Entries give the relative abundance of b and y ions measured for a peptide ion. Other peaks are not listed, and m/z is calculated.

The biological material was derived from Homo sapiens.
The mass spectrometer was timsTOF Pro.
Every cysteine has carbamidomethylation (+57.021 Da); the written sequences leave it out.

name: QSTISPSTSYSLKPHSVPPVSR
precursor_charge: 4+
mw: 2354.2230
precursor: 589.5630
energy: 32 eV
mz_values: [439.75, 555.32, 975.54, 777.43, 871.47, 552.32, 741.43, 608.86, 517.26, 919.99, 963.51, 317.15, 827.95, 458.27, 652.38, 361.22, 733.91, 701.35, 614.31]
intensity_values: [999, 999, 726, 645, 621, 598, 523, 488, 476, 453, 441, 436, 436, 354, 349, 325, 261, 250, 238]
annotation: ["y8^2", "y5", "y9", "y14^2", "y16^2", "y10^2", "y7", "y11^2", "b5", "y17^2", "y18^2", "b3", "y15^2", "y4", "y12^2", "y3", "y13^2", "b7", "b6"]

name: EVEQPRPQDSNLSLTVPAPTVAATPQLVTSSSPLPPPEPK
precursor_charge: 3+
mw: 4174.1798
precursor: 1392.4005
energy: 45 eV
mz_values: [664.37, 1166.54, 1080.55, 739.37, 874.50, 897.46, 1291.71, 583.27, 981.50, 837.46, 1251.65, 1236.65, 1201.12, 567.31, 1673.91, 1520.80, 1191.65]
intensity_values: [999, 775, 767, 567, 527, 519, 503, 496, 496, 488, 440, 408, 392, 280, 232, 168, 72]
annotation: ["y6", "b10", "b20^2", "b6", "y8", "b16^2", "y26^2", "b5", "b18^2", "y16^2", "b24^2", "y12", "b23^2", "y5", "y16", "b29^2", "y24^2"]

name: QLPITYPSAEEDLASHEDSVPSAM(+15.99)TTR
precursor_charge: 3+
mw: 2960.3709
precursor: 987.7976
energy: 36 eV
mz_values: [452.29, 553.33, 779.37, 809.38, 878.44, 682.32, 866.89, 1255.55, 1074.97, 716.40, 1360.62, 1123.50, 1205.03, 965.47, 242.15]
intensity_values: [999, 944, 917, 907, 907, 788, 752, 697, 495, 458, 440, 376, 358, 220, 82]
annotation: ["b4", "b5", "y7", "y15^2", "y8", "y6", "y16^2", "y23^2", "y20^2", "b6", "y25^2", "y21^2", "y22^2", "y9", "b2"]

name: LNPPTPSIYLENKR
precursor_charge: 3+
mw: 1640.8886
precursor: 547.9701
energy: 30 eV
mz_values: [330.20, 303.21, 560.31, 659.38, 659.36, 707.89, 822.45, 417.26, 610.84, 1119.62, 546.30, 935.53, 228.13, 707.37, 1022.56, 1220.66]
intensity_values: [999, 795, 738, 693, 624, 619, 619, 613, 534, 494, 471, 449, 272, 272, 131, 108]
annotation: ["y5^2", "y2", "y9^2", "y5", "y11^2", "y12^2", "y6", "y3", "y10^2", "y9", "y4", "y7", "b2", "b7", "y8", "y10"]

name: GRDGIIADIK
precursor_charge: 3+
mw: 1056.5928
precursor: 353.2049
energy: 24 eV
mz_values: [446.26, 559.34, 260.20, 456.25, 329.16, 375.22]
intensity_values: [999, 833, 785, 761, 606, 440]
annotation: ["y4", "y5", "y2", "b9^2", "b3", "y3"]

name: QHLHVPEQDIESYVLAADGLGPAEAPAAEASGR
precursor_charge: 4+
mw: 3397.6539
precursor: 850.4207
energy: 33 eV
mz_values: [758.38, 788.87, 592.29, 1052.01, 648.83, 379.69, 829.42, 1137.06, 563.78, 965.99, 838.41, 1321.15, 519.25, 770.37, 479.73, 1126.55, 590.29, 707.34, 331.17, 894.95, 542.76, 390.21, 677.34, 1108.55, 319.17, 862.43, 969.49, 930.47, 661.33, 1029.50, 1183.57, 615.34, 1185.59, 1197.60, 958.46, 993.50, 599.30, 516.27, 663.83]
intensity_values: [999, 939, 917, 842, 835, 790, 790, 790, 783, 753, 686, 686, 679, 679, 619, 611, 597, 559, 552, 544, 537, 529, 522, 522, 485, 462, 447, 432, 403, 336, 336, 283, 276, 253, 246, 239, 194, 171, 171]
annotation: ["y8", "b13^2", "y13^2", "b19^2", "y14^2", "y8^2", "y9", "b21^2", "y12^2", "b17^2", "b14^2", "b25^2", "y5", "y17^2", "y10^2", "y12", "y6", "b12^2", "y7^2", "b15^2", "b9^2", "y4", "y15^2", "b20^2", "y3", "y19^2", "b8", "b16^2", "y7", "y11", "y13", "b5", "b22^2", "b10", "y10", "y21^2", "b10^2", "b4", "b11^2"]

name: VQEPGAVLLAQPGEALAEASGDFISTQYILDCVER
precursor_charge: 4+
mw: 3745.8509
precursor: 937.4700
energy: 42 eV
mz_values: [681.36, 1106.62, 582.29, 794.44, 304.16, 357.18, 904.46, 791.37, 907.52, 1321.13, 678.29, 978.56, 563.26]
intensity_values: [999, 847, 625, 543, 473, 461, 461, 450, 444, 403, 362, 245, 64]
annotation: ["b7", "b11", "b6", "b8", "y2", "b3", "y7", "y6", "b9", "y24^2", "y5", "b10", "y4"]

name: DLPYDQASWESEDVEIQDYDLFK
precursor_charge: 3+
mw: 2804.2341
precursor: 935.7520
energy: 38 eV
mz_values: [928.44, 464.72, 521.27, 1289.07, 489.23, 803.36, 800.38, 865.39, 604.26, 1384.66, 1170.57, 522.29, 1041.53, 732.32, 1269.64, 407.27]
intensity_values: [999, 898, 772, 747, 630, 596, 554, 504, 470, 470, 420, 336, 327, 311, 285, 269]
annotation: ["y7", "y7^2", "y8^2", "y21^2", "b4", "b7", "y6", "y14^2", "b5", "y11", "y9", "y4", "y8", "b6", "y10", "y3"]

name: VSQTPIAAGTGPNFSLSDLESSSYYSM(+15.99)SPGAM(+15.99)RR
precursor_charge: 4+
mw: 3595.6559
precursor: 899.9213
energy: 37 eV
mz_values: [870.87, 1028.44, 1084.98, 984.92, 1128.50, 806.35, 697.39, 762.83, 1307.58, 416.21, 927.41, 768.43, 926.49, 315.17, 825.45, 626.35, 983.52]
intensity_values: [999, 546, 500, 486, 434, 411, 401, 388, 355, 331, 331, 257, 247, 229, 210, 201, 117]
annotation: ["y15^2", "y18^2", "y19^2", "y17^2", "y20^2", "y14^2", "b7", "y13^2", "y23^2", "b4", "y16^2", "b8", "b10", "b3", "b9", "b6", "b11"]

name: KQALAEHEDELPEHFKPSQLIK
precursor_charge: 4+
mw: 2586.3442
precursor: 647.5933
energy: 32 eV
mz_values: [685.42, 511.75, 389.71, 632.81, 905.47, 907.46, 960.59, 840.95, 480.80, 407.26, 549.33, 745.86, 814.39, 951.97, 1166.10, 783.44, 576.27, 662.37, 641.36, 681.34, 1038.52, 441.28, 813.52, 454.24, 373.28, 778.42, 512.32, 328.20, 1097.65]
intensity_values: [999, 809, 652, 570, 521, 505, 505, 472, 451, 445, 429, 423, 423, 423, 423, 391, 375, 375, 364, 353, 353, 337, 326, 310, 288, 266, 250, 223, 136]
annotation: ["y6", "b9^2", "b7^2", "b11^2", "y15^2", "b8", "y8", "y14^2", "y8^2", "y7^2", "y9^2", "b13^2", "b14^2", "b16^2", "y20^2", "y13^2", "b10^2", "y11^2", "b6", "b12^2", "y17^2", "b4", "y7", "b8^2", "y3", "b7", "b5", "b3", "y9"]

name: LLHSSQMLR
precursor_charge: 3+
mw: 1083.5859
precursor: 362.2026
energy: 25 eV
mz_values: [419.24, 288.20, 364.23, 721.37, 666.36, 451.27, 486.26, 547.30, 634.33, 429.72, 858.43]
intensity_values: [999, 804, 571, 460, 381, 265, 233, 189, 166, 128, 29]
annotation: ["y3", "y2", "b3", "y6", "b6", "b4", "y8^2", "y4", "y5", "y7^2", "y7"]

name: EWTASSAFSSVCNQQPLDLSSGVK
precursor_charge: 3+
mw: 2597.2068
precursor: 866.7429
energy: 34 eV
mz_values: [458.26, 915.51, 723.36, 417.18, 590.35, 575.25, 816.41, 488.21, 522.29, 643.34, 477.27, 733.32, 1043.57, 880.38, 772.89, 316.13, 705.38, 818.46, 662.28, 933.46, 1171.63, 967.42, 968.98, 390.23, 1054.45]
intensity_values: [999, 704, 461, 361, 361, 350, 337, 323, 323, 323, 309, 298, 288, 274, 232, 229, 208, 208, 205, 184, 184, 166, 149, 125, 114]
annotation: ["y9^2", "y9", "y13^2", "b3", "y6", "b5", "y15^2", "b4", "y10^2", "y12^2", "y5", "b7", "y10", "b8", "y14^2", "b2", "y7", "y8", "b6", "y17^2", "y11", "b9", "y18^2", "y4", "b10"]